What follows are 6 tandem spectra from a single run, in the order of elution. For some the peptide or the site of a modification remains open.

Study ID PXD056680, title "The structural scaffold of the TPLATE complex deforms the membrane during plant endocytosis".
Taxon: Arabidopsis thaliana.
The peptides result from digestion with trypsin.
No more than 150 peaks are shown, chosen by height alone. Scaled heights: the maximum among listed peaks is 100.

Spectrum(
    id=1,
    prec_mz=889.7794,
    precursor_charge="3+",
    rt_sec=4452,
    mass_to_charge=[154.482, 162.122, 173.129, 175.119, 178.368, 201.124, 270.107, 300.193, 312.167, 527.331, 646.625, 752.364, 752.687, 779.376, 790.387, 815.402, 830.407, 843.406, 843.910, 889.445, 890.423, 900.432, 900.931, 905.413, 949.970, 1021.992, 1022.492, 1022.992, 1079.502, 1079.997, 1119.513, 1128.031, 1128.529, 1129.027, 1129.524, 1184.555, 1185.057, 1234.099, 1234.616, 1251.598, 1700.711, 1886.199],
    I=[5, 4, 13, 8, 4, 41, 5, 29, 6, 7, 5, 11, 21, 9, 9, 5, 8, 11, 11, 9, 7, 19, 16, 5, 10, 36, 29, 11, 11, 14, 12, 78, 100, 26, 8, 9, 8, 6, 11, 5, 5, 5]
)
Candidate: TVVLPDGSVNGAGSVNGYHSDVVPGRN
Conf.: 0.90
Also possible: none
Labelled peaks: a2 (173.129); b2 (201.124); internal PDG (270.107); b3 (300.193); y15++ (779.376); y17++ (843.406); y17++ isotope (843.910); y18++ (900.432); y18++ isotope (900.931); y19++ (949.970); y21++ (1021.992); y21++ isotope (1022.492); y21++ 2nd isotope (1022.992); y22++ (1079.502); y22++ isotope (1079.997); y23-NH3++ (1119.513); y23++ (1128.031); y23++ isotope (1128.529); y23++ 2nd isotope (1129.027); y23++ 3rd isotope (1129.524); y25++ (1234.099)

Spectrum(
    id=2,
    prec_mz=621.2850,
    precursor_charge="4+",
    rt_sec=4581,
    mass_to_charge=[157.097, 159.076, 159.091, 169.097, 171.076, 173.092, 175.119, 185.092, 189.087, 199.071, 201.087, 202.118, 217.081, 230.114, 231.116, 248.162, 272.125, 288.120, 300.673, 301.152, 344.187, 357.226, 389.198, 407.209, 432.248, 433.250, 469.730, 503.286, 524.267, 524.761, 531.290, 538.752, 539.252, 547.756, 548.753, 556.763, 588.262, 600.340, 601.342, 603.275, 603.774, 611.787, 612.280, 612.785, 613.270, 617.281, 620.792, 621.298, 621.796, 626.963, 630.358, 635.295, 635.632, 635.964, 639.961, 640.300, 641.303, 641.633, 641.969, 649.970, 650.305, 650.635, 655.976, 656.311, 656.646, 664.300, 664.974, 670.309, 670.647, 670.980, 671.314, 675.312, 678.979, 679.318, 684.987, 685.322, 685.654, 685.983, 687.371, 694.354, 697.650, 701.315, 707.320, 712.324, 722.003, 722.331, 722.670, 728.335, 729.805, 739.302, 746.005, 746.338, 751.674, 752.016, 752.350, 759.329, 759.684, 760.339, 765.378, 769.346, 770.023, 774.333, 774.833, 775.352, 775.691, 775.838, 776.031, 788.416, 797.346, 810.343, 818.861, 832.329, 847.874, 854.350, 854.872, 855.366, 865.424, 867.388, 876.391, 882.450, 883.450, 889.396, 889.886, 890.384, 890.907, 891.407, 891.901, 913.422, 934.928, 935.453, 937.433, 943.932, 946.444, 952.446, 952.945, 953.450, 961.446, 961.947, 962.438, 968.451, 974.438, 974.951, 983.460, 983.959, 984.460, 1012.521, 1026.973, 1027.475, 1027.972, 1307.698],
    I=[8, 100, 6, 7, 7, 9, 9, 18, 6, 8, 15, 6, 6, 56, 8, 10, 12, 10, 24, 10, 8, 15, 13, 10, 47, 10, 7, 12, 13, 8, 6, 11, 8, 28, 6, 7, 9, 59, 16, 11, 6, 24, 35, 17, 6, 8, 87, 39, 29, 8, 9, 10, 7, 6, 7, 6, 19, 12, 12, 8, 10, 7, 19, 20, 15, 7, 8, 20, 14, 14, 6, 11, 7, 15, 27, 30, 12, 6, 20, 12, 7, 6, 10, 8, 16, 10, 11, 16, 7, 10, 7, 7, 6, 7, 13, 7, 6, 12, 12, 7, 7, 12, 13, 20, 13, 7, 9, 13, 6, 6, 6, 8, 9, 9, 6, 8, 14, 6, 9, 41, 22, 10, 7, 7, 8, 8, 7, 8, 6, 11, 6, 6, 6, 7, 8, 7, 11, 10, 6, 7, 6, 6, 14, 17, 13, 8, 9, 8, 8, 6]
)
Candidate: no peptide assigned

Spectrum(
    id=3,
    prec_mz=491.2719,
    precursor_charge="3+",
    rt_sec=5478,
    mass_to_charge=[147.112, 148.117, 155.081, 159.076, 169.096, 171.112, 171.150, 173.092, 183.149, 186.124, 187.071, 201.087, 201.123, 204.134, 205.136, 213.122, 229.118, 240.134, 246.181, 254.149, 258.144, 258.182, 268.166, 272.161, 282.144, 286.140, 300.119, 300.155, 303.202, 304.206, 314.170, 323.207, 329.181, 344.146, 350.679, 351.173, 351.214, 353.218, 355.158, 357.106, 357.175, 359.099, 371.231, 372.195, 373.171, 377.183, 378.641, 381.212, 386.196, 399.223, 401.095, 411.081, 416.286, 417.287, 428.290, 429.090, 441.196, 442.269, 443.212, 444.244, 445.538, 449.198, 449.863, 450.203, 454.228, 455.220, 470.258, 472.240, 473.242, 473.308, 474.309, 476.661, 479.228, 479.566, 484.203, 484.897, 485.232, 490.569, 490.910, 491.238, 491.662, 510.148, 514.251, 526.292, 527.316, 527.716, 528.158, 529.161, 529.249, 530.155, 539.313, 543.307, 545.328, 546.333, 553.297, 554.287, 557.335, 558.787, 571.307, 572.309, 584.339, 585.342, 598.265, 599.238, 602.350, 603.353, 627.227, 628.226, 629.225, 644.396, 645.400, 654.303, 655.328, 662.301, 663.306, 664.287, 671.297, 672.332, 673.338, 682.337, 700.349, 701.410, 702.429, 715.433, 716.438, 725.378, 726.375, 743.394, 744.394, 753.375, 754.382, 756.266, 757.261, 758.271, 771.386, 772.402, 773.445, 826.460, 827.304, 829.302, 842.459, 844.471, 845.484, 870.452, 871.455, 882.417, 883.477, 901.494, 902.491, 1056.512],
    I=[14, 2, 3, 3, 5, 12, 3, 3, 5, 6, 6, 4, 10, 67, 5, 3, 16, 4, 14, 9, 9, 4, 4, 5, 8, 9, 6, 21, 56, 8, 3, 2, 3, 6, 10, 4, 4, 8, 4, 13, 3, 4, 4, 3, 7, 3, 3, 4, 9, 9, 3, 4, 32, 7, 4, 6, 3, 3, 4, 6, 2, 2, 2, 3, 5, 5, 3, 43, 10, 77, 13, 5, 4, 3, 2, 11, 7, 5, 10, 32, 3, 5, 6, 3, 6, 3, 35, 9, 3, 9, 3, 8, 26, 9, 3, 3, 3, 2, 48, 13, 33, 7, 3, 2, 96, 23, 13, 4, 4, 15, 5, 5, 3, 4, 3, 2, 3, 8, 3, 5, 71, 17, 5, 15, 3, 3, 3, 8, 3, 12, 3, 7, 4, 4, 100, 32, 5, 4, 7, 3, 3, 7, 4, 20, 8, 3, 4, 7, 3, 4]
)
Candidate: KEDVVEAVEGIVK[+57.0215]
Conf.: 0.45
Also possible: KEDVVEAVE[+57.0215]GIVK (confidence 0.10)
The doubt is over which residue is modified.
Labelled peaks (first sequence): internal EG-CO (159.076); internal AV (171.112); internal EA-CO (173.092); y1-H2O (186.124); internal EG (187.071); internal EA (201.087); internal VE-CO (201.123); y1 (204.134); y1 isotope (205.136); internal VE (229.118); b2-H2O (240.134); b2 (258.144); internal VEA-H2O (282.144); internal VEG (286.140); internal VEA (300.155); y2 (303.202); y2 isotope (304.206); internal DVV (314.170); internal EDV (344.146); b6++ (350.679); y6++ (351.214); b3-H2O (355.158); internal AVEG (357.175); b3 (373.171); b7++ (386.196); internal VVEA (399.223); y3 (416.286); y3 isotope (417.287); internal EDVV (443.212); a4 (444.244); b4-H2O (454.228); b4 (472.240); b4 isotope (473.242); y4 (473.308); y4 isotope (474.309); b5-H2O (553.297); b5 (571.307); b5 isotope (572.309); y5-H2O (584.339); y5-H2O isotope (585.342); y5 (602.350); y5 isotope (603.353); b6-H2O (682.337); b6 (700.349); a7 (743.394); a7 isotope (744.394); b7-H2O (753.375); b7-H2O isotope (754.382); b7 (771.386); a8 (842.459); b8 (870.452); b8 isotope (871.455); y8 (901.494); y8 isotope (902.491); b10 (1056.512)

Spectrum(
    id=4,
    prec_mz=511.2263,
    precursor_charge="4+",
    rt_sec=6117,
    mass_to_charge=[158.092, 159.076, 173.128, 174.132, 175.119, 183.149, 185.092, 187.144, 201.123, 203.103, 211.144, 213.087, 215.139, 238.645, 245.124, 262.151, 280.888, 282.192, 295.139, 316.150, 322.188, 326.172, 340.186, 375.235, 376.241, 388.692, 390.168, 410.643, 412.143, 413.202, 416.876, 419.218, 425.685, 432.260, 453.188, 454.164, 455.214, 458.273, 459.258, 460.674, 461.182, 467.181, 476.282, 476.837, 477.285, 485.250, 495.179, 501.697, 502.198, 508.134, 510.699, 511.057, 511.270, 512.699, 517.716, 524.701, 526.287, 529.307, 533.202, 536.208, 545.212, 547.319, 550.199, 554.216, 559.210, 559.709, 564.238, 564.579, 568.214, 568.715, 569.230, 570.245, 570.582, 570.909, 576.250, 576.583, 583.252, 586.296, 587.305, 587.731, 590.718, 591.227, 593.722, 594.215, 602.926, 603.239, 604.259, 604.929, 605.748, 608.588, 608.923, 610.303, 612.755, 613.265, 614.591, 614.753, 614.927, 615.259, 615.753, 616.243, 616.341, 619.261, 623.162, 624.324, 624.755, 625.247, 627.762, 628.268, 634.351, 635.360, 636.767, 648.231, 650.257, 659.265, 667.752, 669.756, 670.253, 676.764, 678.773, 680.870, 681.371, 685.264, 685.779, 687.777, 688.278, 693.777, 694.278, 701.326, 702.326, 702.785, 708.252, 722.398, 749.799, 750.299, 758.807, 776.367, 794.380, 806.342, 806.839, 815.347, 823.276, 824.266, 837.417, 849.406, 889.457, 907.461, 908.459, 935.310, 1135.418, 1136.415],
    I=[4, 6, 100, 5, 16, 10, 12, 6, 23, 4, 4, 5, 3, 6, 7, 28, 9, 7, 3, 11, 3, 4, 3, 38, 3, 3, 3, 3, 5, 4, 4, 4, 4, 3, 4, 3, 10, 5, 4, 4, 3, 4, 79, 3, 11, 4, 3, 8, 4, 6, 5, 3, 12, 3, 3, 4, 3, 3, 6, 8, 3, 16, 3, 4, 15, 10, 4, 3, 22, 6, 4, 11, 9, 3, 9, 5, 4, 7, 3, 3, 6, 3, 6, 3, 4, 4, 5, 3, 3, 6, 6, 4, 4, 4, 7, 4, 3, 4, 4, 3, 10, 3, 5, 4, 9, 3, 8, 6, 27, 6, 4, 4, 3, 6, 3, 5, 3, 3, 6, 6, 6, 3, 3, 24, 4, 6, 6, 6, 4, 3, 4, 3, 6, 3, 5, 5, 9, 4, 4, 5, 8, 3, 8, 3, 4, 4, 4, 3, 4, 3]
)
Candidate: SIDPLEDPSQLC[+57.0215]SATLSR + an iron(III) ion in place of three protons (+52.911 Da) (site open)
Conf.: 0.90
Also possible: none
Labelled peaks: y1-NH3 (158.092); internal SA (159.076); a2 (173.128); a2 isotope (174.132); y1 (175.119); internal PL-CO (183.149); internal PS (185.092); internal TL-CO (187.144); b2 (201.123); internal PL (211.144); internal DP (213.087); internal TL (215.139); y4++ (238.645); y2-NH3 (245.124); y2 (262.151); b3 (316.150); internal IDP (326.172); y3 (375.235); y3 isotope (376.241); y7-H2O++ (388.692); b4 (413.202); y4-H2O (458.273); y4-NH3 (459.258); y4 (476.282); y4 isotope (477.285); b5 (526.287); y5-H2O (529.307); y5 (547.319); y11++ (610.303); y6-H2O (616.341); y6 (634.351); y13-H2O++ (749.799); y13-H2O++ isotope (750.299); y13++ (758.807); y7-H2O (776.367); y7 (794.380); y14-H2O++ (806.342); y14-H2O++ isotope (806.839); y14++ (815.347); b7 (823.276); y8-H2O (889.457); y8 (907.461); y8 isotope (908.459); b10 (1135.418); b10 isotope (1136.415)

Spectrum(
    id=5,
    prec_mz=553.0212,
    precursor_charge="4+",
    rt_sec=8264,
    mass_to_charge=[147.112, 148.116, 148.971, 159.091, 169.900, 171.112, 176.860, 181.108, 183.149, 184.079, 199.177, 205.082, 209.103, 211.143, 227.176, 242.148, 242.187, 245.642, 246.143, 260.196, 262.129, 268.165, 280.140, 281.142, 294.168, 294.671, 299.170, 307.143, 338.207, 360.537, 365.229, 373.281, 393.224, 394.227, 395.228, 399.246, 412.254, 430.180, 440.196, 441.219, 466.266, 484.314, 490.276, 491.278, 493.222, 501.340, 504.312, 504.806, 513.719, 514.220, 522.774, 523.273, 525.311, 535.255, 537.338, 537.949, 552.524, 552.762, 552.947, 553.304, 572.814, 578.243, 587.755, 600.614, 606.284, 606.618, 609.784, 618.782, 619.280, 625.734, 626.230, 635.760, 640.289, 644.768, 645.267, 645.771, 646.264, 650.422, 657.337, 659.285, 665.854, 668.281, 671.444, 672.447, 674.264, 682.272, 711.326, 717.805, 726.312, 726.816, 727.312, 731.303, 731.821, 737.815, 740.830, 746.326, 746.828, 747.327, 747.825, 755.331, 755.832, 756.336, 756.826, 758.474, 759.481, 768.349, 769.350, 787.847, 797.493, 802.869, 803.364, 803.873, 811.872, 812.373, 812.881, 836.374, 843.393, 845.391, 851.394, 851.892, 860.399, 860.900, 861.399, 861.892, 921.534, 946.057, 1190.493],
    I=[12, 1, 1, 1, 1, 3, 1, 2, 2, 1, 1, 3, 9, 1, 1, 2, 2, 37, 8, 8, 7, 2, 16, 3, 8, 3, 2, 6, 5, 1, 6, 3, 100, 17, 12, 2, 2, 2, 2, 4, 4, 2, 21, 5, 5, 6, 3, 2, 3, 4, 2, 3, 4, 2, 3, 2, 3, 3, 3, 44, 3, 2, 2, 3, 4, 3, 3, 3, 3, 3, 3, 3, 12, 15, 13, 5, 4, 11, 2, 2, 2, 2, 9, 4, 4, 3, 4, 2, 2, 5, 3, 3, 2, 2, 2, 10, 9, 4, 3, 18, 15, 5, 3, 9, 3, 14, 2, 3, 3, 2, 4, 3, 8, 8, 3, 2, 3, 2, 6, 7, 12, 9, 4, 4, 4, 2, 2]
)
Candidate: HAALPPLGSEFDYSGLQIIK and an iron(III) ion in place of three protons (+52.911 Da), position not fixed by the fragments
Conf.: 0.90
Also possible: none
Labelled peaks: y1 (147.112); y1 isotope (148.116); internal LG (171.112); a2 (181.108); internal LP-CO (183.149); b2 (209.103); internal LP (211.143); internal II (227.176); internal LQ (242.148); y2-H2O (242.187); b5++ (245.642); b5++ isotope (246.143); y2 (260.196); b3-H2O (262.129); internal PLG (268.165); b3 (280.140); b3 isotope (281.142); b6++ (294.168); b6++ isotope (294.671); internal GLQ (299.170); a4 (365.229); y3 (373.281); b4 (393.224); b4 isotope (394.227); internal GLQI (412.254); y4-NH3 (484.314); b5 (490.276); b5 isotope (491.278); y4 (501.340); y10++ (618.782); y10++ isotope (619.280); b12-H2O++ (635.760); b12++ (644.768); b12++ isotope (645.267); b12++ 2nd isotope (645.771); y6 (671.444); y6 isotope (672.447); y12-H2O++ (717.805); y12++ (726.816); y12++ isotope (727.312); y13-H2O++ (746.326); y13-H2O++ isotope (746.828); y13-H2O++ 2nd isotope (747.327); y13-H2O++ 3rd isotope (747.825); y13++ (755.331); y13++ isotope (755.832); y13++ 2nd isotope (756.336); y7 (758.474); y7 isotope (759.481); y14-H2O++ (802.869); y14-NH3++ (803.364); y14-NH3++ isotope (803.873); y14++ (811.872); y14++ isotope (812.373); y14++ 2nd isotope (812.881); y15-H2O++ (851.394); y15-NH3++ (851.892); y15++ (860.399); y15++ isotope (860.900); y15++ 2nd isotope (861.399); y15++ 3rd isotope (861.892); y8 (921.534)

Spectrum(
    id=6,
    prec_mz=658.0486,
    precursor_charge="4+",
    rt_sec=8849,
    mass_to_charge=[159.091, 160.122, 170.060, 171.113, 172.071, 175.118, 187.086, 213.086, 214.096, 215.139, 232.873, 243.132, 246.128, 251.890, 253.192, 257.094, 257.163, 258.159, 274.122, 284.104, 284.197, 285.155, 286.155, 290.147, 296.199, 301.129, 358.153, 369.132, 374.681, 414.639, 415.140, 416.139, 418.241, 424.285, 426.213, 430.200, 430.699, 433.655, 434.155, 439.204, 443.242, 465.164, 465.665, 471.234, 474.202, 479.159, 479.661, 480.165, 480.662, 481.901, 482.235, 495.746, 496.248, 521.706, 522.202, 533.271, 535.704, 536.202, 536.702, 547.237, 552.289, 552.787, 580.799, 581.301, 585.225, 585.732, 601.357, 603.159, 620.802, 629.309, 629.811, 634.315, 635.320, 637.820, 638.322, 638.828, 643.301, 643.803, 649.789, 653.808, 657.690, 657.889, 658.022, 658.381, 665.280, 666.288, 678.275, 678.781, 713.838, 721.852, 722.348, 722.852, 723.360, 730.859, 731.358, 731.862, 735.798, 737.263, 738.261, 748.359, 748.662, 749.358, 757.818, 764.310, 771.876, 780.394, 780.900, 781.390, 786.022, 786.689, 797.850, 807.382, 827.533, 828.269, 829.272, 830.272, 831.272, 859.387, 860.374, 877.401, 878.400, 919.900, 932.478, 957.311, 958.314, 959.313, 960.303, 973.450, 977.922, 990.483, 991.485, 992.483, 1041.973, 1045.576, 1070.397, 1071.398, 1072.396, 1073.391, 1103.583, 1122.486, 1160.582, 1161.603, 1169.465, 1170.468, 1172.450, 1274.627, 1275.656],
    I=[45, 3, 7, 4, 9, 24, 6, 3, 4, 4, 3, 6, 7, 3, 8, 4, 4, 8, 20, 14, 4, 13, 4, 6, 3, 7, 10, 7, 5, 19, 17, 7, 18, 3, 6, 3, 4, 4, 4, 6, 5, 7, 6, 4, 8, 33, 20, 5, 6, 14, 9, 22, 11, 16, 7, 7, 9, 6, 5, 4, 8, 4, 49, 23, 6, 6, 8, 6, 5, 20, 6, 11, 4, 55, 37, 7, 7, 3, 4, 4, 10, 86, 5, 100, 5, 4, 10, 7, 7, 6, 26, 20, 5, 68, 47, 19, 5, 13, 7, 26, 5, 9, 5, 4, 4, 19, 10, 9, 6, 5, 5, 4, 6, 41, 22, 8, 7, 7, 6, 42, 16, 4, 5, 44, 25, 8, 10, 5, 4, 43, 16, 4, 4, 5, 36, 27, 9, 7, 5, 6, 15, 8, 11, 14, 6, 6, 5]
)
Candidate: IC[+57.0215]LC[+57.0215]LDEIVWNGLLENTDKDR plus an iron(III) ion in place of three protons (+52.911 Da), site not determined
Conf.: 0.90
Also possible: none
Labelled peaks: imm(W) (159.091); internal GL (171.113); internal NG (172.071); y1 (175.118); internal EI-CO (215.139); internal EI (243.132); a2 (246.128); internal VW-CO (258.159); b2 (274.122); internal GLL (284.197); internal NGL (285.155); internal VW (286.155); y2 (290.147); internal WN (301.129); internal WNG (358.153); y6++ (374.681); y3 (418.241); y7-H2O++ (430.200); internal C[+57.0215]LC[+57.0215] (434.155); y7++ (439.204); internal WNGL (471.234); y8++ (495.746); y8++ isotope (496.248); y4 (533.271); b4 (547.237); y9++ (552.289); y9++ isotope (552.787); y10++ (580.799); y10++ isotope (581.301); y11-NH3++ (629.309); y11-NH3++ isotope (629.811); y5 (634.315); y5 isotope (635.320); y11++ (637.820); y11++ isotope (638.322); y11++ 2nd isotope (638.828); y12-H2O++ (721.852); y12-NH3++ (722.348); y12-NH3++ isotope (722.852); y12-NH3++ 2nd isotope (723.360); y12++ (730.859); y12++ isotope (731.358); y12++ 2nd isotope (731.862); y6 (748.359); y6 isotope (749.358); y13-NH3++ (771.876); y13++ (780.394); y13++ isotope (780.900); y19+++ (786.022); b6 (828.269); b6 isotope (829.272); b6 2nd isotope (830.272); b6 3rd isotope (831.272); y7-H2O (859.387); y7-NH3 (860.374); y7 (877.401); y7 isotope (878.400); b7 (957.311); b7 isotope (958.314); b7 2nd isotope (959.313); y8-NH3 (973.450); y8 (990.483); y8 isotope (991.485); y8 2nd isotope (992.483); y17++ (1041.973); b8 (1070.397); b8 isotope (1071.398); b8 2nd isotope (1072.396); b8 3rd isotope (1073.391); y9 (1103.583); y10 (1160.582); b9 (1169.465); b9 isotope (1170.468); y11 (1274.627)